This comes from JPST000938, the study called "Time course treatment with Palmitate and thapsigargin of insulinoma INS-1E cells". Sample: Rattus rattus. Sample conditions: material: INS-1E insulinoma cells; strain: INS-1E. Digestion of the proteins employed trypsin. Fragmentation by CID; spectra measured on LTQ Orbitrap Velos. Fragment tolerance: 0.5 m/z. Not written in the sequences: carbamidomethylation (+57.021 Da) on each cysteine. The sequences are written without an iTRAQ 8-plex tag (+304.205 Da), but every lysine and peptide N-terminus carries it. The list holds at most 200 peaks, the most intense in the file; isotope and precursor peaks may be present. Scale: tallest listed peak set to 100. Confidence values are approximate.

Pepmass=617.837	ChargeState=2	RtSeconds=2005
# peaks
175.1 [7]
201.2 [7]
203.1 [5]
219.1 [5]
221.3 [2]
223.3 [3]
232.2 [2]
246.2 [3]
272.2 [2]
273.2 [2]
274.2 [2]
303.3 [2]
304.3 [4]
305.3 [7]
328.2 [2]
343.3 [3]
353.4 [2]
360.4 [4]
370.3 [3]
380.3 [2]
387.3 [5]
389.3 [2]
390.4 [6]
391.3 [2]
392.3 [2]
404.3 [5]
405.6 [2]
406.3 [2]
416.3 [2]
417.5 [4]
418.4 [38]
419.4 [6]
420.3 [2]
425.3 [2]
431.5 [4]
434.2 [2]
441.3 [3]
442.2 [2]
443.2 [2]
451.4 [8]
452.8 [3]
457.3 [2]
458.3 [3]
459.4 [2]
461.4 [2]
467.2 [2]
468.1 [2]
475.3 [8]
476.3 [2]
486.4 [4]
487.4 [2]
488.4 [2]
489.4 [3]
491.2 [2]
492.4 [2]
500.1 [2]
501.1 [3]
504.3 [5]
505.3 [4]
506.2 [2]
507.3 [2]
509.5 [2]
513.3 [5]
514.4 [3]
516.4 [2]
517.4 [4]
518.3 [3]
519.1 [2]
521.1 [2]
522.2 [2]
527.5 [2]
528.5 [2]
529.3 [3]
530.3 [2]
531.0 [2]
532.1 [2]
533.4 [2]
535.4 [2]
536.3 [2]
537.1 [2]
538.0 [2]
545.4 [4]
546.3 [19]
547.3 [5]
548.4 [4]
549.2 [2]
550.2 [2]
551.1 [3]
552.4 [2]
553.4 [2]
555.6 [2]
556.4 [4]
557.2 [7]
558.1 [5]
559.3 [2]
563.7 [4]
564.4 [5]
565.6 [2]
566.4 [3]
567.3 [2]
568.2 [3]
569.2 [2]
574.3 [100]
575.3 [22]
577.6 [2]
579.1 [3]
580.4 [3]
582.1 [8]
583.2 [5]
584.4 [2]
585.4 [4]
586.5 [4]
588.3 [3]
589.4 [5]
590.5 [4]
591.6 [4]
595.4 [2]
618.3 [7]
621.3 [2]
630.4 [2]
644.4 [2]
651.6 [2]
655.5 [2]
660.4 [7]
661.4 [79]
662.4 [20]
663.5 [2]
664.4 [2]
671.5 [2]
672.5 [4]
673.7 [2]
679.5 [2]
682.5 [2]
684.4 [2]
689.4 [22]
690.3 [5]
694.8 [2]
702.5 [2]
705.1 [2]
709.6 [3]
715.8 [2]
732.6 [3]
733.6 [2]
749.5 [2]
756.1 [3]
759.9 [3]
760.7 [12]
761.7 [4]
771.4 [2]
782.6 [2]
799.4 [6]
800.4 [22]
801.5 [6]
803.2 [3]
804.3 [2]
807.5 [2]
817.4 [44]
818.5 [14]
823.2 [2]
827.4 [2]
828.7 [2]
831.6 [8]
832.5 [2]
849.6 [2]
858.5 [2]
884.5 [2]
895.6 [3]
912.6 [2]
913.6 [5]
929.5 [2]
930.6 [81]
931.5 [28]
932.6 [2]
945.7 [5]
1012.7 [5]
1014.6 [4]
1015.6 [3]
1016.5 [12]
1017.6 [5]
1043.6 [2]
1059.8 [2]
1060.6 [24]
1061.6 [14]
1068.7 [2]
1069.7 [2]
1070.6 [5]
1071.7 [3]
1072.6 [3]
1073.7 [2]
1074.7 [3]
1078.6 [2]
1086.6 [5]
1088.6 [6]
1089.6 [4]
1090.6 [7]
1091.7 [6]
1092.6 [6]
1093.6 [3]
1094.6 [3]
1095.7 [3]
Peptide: LQDVANDR
Estimated confidence: 85%
Other candidates: none of these (15%)
Modified residues: only the fixed ones
Elemental formula: C44[13C]7H87N16[15N]O18
Cleavages seen: 7 of 7
Measured neutral mass: 1233.659 Da
Annotation: 175.1 [y1], 404.3 [y3], 475.3 [y4], 574.3 [y5], 689.4 [y6], 817.4 [y7], 418.4 [b1], 546.3 [b2], 661.4 [b3], 760.7 [b4], 831.6 [b5], 945.7 [b6], 1060.6 [b7], 799.4 [y7-H2O], 800.4 [y7-NH3], 644.4 [b3-NH3], 390.4 [a1], 419.4 [b1 13C], 476.3 [y4 13C], 547.3 [b2 13C], 575.3 [y5 13C], 662.4 [b3 13C], 690.3 [y6 13C], 761.7 [b4 13C], 801.5 [y7-NH3 13C], 818.5 [y7 13C], 832.5 [b5 13C], 1061.6 [b7 13C]